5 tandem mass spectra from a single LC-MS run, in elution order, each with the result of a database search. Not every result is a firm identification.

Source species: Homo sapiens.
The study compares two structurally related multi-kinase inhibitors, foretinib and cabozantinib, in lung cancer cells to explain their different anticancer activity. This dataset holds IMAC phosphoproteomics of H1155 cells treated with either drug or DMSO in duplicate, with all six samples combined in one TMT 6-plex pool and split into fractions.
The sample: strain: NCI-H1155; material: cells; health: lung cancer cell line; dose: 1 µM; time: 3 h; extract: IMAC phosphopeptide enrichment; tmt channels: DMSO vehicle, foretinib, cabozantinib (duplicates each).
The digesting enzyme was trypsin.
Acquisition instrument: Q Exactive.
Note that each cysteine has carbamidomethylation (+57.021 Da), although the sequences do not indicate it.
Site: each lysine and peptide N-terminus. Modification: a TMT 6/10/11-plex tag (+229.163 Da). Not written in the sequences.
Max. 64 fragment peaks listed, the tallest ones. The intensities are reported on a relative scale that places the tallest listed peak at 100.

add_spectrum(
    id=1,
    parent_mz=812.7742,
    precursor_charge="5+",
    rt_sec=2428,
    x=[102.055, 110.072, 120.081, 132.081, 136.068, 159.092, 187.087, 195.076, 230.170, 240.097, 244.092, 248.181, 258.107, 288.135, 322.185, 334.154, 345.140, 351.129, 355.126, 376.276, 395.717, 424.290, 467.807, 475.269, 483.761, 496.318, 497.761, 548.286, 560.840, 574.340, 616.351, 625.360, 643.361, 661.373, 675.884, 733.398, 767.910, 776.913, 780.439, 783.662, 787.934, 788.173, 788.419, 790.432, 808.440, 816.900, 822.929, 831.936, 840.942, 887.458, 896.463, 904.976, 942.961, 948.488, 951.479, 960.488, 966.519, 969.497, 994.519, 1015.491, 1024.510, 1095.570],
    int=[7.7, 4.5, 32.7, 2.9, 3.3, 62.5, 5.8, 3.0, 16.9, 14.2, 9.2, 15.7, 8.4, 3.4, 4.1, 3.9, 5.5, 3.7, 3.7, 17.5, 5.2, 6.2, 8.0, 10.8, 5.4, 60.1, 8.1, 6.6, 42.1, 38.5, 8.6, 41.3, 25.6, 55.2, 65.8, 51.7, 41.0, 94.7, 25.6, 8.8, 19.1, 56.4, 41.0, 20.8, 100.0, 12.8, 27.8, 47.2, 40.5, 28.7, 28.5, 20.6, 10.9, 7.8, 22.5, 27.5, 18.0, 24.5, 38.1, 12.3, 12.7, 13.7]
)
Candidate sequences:
* STGVSFWTQDS[Phospho]DENEQEQQSDTEEGSNKK with an M+2 precursor | 65%
* STGVSFWTQDSDENEQEQQS[Phospho]DTEEGSNKK with an M+2 precursor | 25%
Peak annotations, assuming the first: 102.055 (E immonium); 120.081 (F immonium); 159.092 (W immonium); 230.170 (whole tag); 240.097 (int. EQ-H2O); 244.092 (int. QD); 258.107 (int. EQ); 288.135 (int. WT); 334.154 (int. FW); 345.140 (int. TQD); 376.276 (y1); 424.290 (y3 2+); 467.807 (y4 2+); 475.269 (b3); 496.318 (y5 2+); 560.840 (y6 2+); 574.340 (b4); 616.351 (y7-H2O 2+); 625.360 (y7 2+); 643.361 (b5-H2O); 661.373 (b5); 675.884 (y8 2+); 733.398 (y9 2+); 767.910 (y10-H2O 2+); 776.913 (y10 2+); 780.439 (a6); 790.432 (b6-H2O); 808.440 (b6); 831.936 (y11-H2O 2+); 840.942 (y11 2+); 896.463 (y12-NH3 2+); 904.976 (y12 2+); 960.488 (y13-H2O 2+); 966.519 (a7); 969.497 (y13 2+); 994.519 (b7); 1024.510 (y14-H2O 2+); 1095.570 (b8)

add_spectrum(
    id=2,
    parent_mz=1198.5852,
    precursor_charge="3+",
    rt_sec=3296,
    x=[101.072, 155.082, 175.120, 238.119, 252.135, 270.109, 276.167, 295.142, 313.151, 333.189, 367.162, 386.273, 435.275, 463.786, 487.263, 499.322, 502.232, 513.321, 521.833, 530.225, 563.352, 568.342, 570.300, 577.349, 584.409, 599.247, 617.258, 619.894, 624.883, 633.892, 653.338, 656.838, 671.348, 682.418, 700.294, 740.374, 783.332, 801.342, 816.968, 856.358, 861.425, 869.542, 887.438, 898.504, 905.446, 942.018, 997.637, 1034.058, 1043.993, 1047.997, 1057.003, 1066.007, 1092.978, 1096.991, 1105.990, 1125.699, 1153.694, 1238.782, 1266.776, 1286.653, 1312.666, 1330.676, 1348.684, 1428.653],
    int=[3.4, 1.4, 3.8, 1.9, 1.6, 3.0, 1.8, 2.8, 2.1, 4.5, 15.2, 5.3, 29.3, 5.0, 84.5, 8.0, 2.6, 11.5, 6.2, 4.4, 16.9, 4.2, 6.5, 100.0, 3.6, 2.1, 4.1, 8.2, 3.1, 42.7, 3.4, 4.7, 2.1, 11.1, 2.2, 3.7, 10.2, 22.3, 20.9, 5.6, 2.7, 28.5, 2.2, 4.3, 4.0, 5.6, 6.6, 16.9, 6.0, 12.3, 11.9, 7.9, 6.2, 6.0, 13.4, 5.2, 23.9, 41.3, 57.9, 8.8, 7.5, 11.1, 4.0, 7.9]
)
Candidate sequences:
* RVVLGDGVQLPPGDYSTT[Phospho]PGGTLFSTT[Phospho]PGGTR with an M+1 precursor | 85%
* RVVLGDGVQLPPGDYST[Phospho]TPGGTLFSTT[Phospho]PGGTR with an M+1 precursor | 10%
Mods: phosphorylation on T18 and phosphorylation on T27
Chemical formula: C148[13C]4H245N40[15N]O55P2
Intensity explained: 77%
Backbone bonds with an ion: 17 of 31
Peak annotations, assuming the first: 101.072 (Q immonium); 155.082 (int. PG); 175.120 (y1); 252.135 (int. PPG); 270.109 (int. PGD); 276.167 (y2); 313.151 (int. PGGT); 333.189 (y3); 367.162 (int. PPGD); 386.273 (b1); 435.275 (b6 2+); 463.786 (b7 2+); 487.263 (y5); 513.321 (b8 2+); 530.225 (int. PPGDY); 568.342 (b9-H2O 2+); 570.300 (y6-H3PO4); 577.349 (b9 2+); 584.409 (b3); 617.258 (int. PPGDYS); 624.883 (b10-H2O 2+); 633.892 (b10 2+); 671.348 (y7-H3PO4); 682.418 (b11 2+); 816.968 (b14 2+); 856.358 (y8); 869.542 (b6); 898.504 (b15 2+); 905.446 (y9-H3PO4); 942.018 (b16 2+); 1034.058 (b18-H3PO4 2+); 1125.699 (a9); 1153.694 (b9); 1238.782 (a10); 1266.776 (b10); 1286.653 (b23-H2O 2+); 1330.676 (y14-H3PO4); 1428.653 (y14)

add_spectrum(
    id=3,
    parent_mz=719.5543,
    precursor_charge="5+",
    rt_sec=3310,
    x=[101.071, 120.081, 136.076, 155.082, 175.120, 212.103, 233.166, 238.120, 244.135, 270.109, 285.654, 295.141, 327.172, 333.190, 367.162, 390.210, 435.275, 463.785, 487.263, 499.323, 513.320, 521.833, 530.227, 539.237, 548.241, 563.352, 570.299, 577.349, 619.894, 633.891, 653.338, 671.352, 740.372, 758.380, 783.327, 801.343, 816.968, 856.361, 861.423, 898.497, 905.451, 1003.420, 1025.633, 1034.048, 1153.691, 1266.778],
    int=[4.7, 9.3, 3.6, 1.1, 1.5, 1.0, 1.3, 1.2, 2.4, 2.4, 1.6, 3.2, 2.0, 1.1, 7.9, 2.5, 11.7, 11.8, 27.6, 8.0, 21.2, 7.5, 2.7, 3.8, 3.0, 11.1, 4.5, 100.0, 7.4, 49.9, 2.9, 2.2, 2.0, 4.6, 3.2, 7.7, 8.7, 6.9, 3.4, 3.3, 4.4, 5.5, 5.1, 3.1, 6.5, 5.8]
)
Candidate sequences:
* RVVLGDGVQLPPGDYSTT[Phospho]PGGTLFSTT[Phospho]PGGTR with an M+1 precursor | 50%
* RVVLGDGVQLPPGDYS[Phospho]TTPGGTLFSTT[Phospho]PGGTR with an M+1 precursor | 20%
* RVVLGDGVQLPPGDYST[Phospho]TPGGTLFSTT[Phospho]PGGTR with an M+1 precursor | 15%
* RVVLGDGVQLPPGDYSTTPGGT[Phospho]LFSTT[Phospho]PGGTR with an M+1 precursor | 5%
Peak annotations, assuming the first: 101.071 (Q immonium); 120.081 (F immonium); 136.076 (Y immonium); 155.082 (int. PG); 175.120 (y1); 212.103 (int. PGG); 244.135 (y5 2+); 270.109 (int. PGD); 285.654 (y6-H3PO4 2+); 333.190 (y3); 367.162 (int. PPGD); 390.210 (y4); 435.275 (b6 2+); 463.785 (b7 2+); 487.263 (y5); 513.320 (b8 2+); 530.227 (int. PPGDY); 570.299 (y6-H3PO4); 577.349 (b9 2+); 633.891 (b10 2+); 671.352 (y7-H3PO4); 758.380 (y8-H3PO4); 816.968 (b14 2+); 856.361 (y8); 898.497 (b15 2+); 905.451 (y9-H3PO4); 1003.420 (y9); 1025.633 (b8); 1153.691 (b9); 1266.778 (b10)

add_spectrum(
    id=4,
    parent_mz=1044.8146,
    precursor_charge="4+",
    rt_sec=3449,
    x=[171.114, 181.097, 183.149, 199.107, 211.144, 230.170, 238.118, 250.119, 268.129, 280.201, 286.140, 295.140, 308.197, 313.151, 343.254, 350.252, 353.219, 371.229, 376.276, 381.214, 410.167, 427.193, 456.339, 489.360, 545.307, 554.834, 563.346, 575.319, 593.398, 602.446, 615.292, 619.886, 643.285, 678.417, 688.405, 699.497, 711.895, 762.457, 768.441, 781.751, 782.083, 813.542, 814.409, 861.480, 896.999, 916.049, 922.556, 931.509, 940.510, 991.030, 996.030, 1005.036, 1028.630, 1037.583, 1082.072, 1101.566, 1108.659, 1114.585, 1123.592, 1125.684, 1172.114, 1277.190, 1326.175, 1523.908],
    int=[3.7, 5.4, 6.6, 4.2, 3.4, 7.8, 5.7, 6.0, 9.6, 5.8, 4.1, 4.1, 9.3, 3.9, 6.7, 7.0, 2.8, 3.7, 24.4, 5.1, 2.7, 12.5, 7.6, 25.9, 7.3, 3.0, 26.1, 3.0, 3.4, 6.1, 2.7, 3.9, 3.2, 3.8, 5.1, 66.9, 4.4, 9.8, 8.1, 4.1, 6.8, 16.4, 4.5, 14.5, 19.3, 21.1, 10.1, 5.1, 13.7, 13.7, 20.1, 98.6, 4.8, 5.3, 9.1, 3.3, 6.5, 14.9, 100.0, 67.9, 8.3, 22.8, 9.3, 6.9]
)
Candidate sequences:
* LIHTLDDRTQLWASEPGT[Phospho]PPLPTSLPSQNPILK with an M+2 precursor | 90%
* LIHTLDDRTQLWAS[Phospho]EPGTPPLPTSLPSQNPILK with an M+2 precursor | 5%
Mods: phosphorylation on T18
Chemical formula: C180[13C]8H304N45[15N]2O57P
Intensity explained: 89%
Backbone bonds with an ion: 23 of 32
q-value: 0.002
Peak annotations, assuming the first: 171.114 (int. PT-CO); 181.097 (int. PT-H2O); 183.149 (int. PL-CO); 199.107 (int. PT); 211.144 (int. PL); 230.170 (whole tag); 268.129 (int. PTS-H2O); 286.140 (int. PTS); 295.140 (int. PSQ-H2O); 308.197 (int. PPL); 313.151 (int. PSQ); 343.254 (b1); 350.252 (y4 2+); 376.276 (y1); 427.193 (int. PSQN); 456.339 (b2); 489.360 (y2); 554.834 (y8-NH3 2+); 563.346 (y8 2+); 593.398 (b3); 602.446 (y3); 619.886 (y9 2+); 643.285 (int. PGT[Phospho]PPL); 699.497 (y4); 711.895 (b10 2+); 762.457 (y12 2+); 768.441 (b11 2+); 813.542 (y5); 814.409 (b19 3+); 861.480 (b12 2+); 896.999 (b13 2+); 916.049 (y15 2+); 922.556 (b6); 931.509 (b14-H2O 2+); 940.510 (b14 2+); 996.030 (b15-H2O 2+); 1005.036 (b15 2+); 1028.630 (y7); 1037.583 (b7); 1082.072 (b17 2+); 1108.659 (y8-NH3); 1123.592 (b18-H3PO4 2+); 1125.684 (y8); 1172.114 (b19-H3PO4 2+); 1277.190 (b21-H3PO4 2+); 1326.175 (b21 2+); 1523.908 (y12)

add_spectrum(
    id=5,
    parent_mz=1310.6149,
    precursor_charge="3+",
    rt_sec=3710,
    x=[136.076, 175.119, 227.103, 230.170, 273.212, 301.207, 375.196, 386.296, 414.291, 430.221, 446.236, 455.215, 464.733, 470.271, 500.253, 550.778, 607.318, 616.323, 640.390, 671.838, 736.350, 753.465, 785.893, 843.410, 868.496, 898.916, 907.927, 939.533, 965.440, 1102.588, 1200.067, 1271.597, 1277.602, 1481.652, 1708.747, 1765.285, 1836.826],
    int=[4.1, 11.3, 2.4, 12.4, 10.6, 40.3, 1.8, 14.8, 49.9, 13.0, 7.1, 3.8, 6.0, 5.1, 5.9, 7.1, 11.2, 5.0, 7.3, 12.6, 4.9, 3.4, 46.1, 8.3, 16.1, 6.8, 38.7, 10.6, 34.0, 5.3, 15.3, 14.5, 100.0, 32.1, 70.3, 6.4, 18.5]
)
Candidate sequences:
* AIPELDAYEAEGLALDDEDVEELTAS[Phospho]QREAAER with an M+2 precursor | 90%
* AIPELDAYEAEGLALDDEDVEELT[Phospho]ASQREAAER with an M+2 precursor | 10%
Mods: phosphorylation on S26
Chemical formula: C160[13C]4H261N41[15N]O67P
Intensity explained: 60%
Backbone bonds with an ion: 11 of 32
Peak annotations, assuming the first: 136.076 (Y immonium); 175.119 (y1); 227.103 (int. PE); 230.170 (whole tag); 273.212 (a1); 301.207 (b1); 375.196 (y3); 386.296 (a2); 414.291 (b2); 430.221 (y7 2+); 446.236 (y4); 455.215 (int. PELD); 464.733 (y8-H3PO4 2+); 500.253 (y9-H3PO4 2+); 550.778 (y10-H3PO4 2+); 607.318 (y11-H3PO4 2+); 640.390 (b4); 671.838 (y12-H3PO4 2+); 753.465 (b5); 785.893 (y14-H3PO4 2+); 843.410 (y15-H3PO4 2+); 868.496 (b6); 907.927 (y16-H3PO4 2+); 939.533 (b7); 965.440 (y17-H3PO4 2+); 1102.588 (b8); 1200.067 (y22-H3PO4 2+)